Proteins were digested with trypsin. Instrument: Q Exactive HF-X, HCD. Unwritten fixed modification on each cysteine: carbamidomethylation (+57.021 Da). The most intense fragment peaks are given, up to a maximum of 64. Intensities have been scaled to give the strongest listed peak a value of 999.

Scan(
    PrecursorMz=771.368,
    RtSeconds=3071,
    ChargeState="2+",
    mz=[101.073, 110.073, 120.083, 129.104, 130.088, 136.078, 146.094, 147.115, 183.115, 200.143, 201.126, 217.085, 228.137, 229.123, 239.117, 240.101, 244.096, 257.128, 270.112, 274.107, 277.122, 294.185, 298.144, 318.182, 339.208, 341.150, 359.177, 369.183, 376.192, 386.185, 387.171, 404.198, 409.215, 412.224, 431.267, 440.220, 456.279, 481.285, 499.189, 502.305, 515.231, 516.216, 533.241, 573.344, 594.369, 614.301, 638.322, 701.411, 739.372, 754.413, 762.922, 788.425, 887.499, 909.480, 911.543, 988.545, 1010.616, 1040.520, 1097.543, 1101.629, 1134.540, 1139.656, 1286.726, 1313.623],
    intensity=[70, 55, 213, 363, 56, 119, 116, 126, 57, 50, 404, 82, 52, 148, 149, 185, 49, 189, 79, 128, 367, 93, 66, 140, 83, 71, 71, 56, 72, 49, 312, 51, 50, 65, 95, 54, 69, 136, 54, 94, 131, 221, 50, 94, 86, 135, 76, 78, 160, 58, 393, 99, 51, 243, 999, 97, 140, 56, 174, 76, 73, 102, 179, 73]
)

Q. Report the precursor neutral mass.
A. 1540.721 Da, where the mass equals 2 times (m/z − 1.00728).

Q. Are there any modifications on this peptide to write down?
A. No reportable modification.

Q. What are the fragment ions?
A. 120.083 is immonium F; 129.104 is y1-H2O; 130.088 is y1-NH3; 147.115 is y1; 201.126 is a2; 229.123 is b2; 274.107 is int(SEG); 294.185 is y2; 298.144 is b3-H2O; 359.177 is int(GMGL); 409.215 is y3; 638.322 is y6; 739.372 is y7; 909.480 is y9; 1040.520 is y10; 1097.543 is y11; 1313.623 is y13

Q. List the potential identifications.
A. DISEGMGLTSAADFK
Probability correct: 90%
Further peaks fit a co-eluting peptide: QQFEVPIQAAIGNK (2+), giving 257.128 is b2; 318.182 is y3; 404.198 is b3; 431.267 is y4; 502.305 is y5; 533.241 is b4; 573.344 is y6; 911.543 is y9; 1010.616 is y10; 1139.656 is y11; 1286.726 is y12